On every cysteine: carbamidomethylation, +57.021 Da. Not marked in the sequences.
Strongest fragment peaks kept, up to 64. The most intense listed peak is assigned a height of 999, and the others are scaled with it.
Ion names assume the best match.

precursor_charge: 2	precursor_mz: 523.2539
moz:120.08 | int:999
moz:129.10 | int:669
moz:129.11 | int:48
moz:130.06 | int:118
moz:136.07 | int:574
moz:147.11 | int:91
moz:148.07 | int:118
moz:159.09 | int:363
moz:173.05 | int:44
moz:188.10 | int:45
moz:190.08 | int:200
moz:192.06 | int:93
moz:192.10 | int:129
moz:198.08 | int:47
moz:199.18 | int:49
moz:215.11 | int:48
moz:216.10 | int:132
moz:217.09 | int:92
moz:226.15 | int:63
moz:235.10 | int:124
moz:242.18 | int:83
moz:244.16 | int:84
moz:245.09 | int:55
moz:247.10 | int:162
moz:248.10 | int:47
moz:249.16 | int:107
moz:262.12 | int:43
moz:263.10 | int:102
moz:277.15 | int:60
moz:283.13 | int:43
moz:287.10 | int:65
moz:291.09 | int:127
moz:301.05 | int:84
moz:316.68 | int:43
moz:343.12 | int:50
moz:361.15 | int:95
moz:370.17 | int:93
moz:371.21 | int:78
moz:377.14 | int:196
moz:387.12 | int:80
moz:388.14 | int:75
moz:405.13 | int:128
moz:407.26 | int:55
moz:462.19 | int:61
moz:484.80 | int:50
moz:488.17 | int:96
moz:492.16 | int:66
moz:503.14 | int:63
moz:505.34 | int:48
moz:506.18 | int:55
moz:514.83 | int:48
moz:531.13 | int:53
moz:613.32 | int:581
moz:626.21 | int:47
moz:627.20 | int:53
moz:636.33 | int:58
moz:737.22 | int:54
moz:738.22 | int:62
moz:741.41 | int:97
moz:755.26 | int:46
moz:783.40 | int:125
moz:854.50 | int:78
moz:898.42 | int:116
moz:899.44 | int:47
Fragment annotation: imm(F) (120.08), y1-H2O (129.10), DFN internal (377.14), y6 (783.40), a2 (235.10), y7 (898.42), b2 (263.10), y1 (147.11), y2-H2O (242.18), DFND internal (492.16), y5 (636.33), b2-H2O (245.09), y3 (407.26)
Best hit: FDFNDFLK
Certainty: confident
Monoisotopic mass: 1044.4916 Da
Explained intensity: 35%
Bond coverage: 5 of 7
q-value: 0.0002
Observed mass: 1044.493 Da
Order not shown by the fragments: N4-D5, F6-L7

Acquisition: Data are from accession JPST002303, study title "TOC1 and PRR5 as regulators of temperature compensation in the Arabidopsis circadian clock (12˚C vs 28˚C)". Source species: Arabidopsis thaliana. The proteins had been digested by trypsin. Tandem mass spectra were obtained on Orbitrap Exploris 480 by means of HCD fragmentation.